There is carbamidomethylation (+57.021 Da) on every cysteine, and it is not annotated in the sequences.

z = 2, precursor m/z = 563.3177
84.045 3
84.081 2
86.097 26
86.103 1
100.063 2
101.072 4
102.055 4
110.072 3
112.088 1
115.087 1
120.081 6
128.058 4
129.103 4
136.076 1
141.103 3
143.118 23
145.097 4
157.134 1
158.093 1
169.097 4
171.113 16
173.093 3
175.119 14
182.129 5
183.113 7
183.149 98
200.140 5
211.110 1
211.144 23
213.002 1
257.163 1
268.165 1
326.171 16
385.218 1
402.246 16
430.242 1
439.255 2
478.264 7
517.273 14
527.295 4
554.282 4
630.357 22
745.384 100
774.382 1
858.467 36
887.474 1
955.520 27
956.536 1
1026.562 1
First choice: VAPIDLDQVR (0.99)
PTMs: none
Formula: C49H84N14O16
Monoisotopic mass: 1124.6190 Da
Precursor mass error: +1.7 ppm
Matched intensity: 88%
Order not shown by the fragments: Q8-V9
Fragment matches: 745.38 y6+, 183.15 internal PI-CO, 858.47 y7+, 955.52 y8+, 86.10 imm(L/I), 143.12 a2+, 211.14 internal PI, 630.36 y5+, 402.25 y3+, 171.11 b2+, 326.17 internal PID, 517.27 y4+, 175.12 y1+, 478.26 y8++, 169.10 internal AP, 554.28 internal PIDLD, 101.07 imm(Q), 84.05 imm(Q-NH3), 141.10 internal AP-CO, 439.26 internal PIDL, 158.09 y1-NH3+, 1026.56 y9+, 268.17 b3+, 257.16 y2-NH3+, 385.22 y3-NH3+, 112.09 imm(R-NH3)

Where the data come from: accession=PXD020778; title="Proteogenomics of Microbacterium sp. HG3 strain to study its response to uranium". The sample analysed here came from Microbacterium sp. Sample conditions: strain: HG3. The proteins were cleaved with trypsin. The spectra were recorded on Q Exactive HF.